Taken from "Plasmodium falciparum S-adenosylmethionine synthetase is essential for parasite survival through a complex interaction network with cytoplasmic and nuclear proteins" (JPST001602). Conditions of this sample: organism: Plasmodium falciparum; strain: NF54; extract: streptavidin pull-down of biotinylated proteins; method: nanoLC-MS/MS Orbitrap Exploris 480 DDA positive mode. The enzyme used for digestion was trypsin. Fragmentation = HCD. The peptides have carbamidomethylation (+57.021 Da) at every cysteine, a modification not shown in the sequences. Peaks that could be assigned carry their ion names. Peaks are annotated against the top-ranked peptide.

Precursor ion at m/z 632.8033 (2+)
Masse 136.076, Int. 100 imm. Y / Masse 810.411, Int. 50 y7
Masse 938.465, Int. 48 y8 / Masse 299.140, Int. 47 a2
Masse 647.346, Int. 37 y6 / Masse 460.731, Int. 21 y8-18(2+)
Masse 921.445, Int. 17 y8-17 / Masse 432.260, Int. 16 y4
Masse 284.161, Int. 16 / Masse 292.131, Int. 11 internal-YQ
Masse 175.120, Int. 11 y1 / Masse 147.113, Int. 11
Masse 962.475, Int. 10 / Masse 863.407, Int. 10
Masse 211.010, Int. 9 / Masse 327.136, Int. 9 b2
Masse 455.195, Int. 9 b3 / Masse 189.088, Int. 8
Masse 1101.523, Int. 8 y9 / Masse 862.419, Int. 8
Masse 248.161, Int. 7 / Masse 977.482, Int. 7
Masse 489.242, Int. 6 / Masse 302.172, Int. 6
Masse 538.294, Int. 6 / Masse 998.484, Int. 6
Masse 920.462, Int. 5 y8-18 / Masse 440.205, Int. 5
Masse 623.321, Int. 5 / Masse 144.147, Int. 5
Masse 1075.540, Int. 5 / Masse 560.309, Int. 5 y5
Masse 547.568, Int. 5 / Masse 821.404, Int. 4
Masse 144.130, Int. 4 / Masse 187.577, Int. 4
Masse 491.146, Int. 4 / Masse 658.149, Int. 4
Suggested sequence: YYQYSQGSIR
Match confidence: 0.99
Competing matches: -
PTMs: none | Molecular formula: C57H81N15O18 | Explained intensity: 72% | Residues whose order the peaks leave open: G7-I9